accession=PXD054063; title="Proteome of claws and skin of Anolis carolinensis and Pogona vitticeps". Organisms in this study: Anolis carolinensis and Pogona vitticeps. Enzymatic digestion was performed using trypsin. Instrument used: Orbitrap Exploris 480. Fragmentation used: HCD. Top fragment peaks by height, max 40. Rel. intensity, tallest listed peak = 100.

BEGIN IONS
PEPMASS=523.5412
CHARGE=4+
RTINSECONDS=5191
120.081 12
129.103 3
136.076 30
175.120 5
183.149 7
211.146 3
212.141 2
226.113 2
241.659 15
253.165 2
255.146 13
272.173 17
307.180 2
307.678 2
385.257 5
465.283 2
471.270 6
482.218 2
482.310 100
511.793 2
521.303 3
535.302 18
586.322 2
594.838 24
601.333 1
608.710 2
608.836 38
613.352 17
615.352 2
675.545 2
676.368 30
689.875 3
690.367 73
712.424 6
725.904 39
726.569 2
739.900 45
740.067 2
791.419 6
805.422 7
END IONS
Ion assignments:
- y1, 175.120
- y2, 272.173
- y3, 385.257
- y4, 482.310
- y4^2, 241.659
- y5, 613.352
- y5^2, 307.180
- y6, 712.424
- b7^2, 471.270
- b8^2, 535.302
- b9^2, 608.836
- b10^2, 690.367
- b11^2, 739.900
- b12^2, 805.422
- y2-NH3, 255.146
- y4-NH3, 465.283
- b2-NH3, 253.165
- internal PL-CO, 183.149
- internal PL, 211.146
- imm(F), 120.081
- imm(Y), 136.076
Candidates, best first: {"IRLSRWEQFYVMPLPR": "firm, 99%"}
Modified residues: none
Elemental formula: C98H151N27O22S
Share of listed intensity explained: 77%
Bond coverage: 9 of 15
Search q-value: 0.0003
Protein match: Titin (TTN, A0ABM5EUM0)
Residues: 34102-34117
Taxon: Pogona vitticeps
Precursor neutral mass: 2090.136 Da
Order not shown by the fragments: I1-E7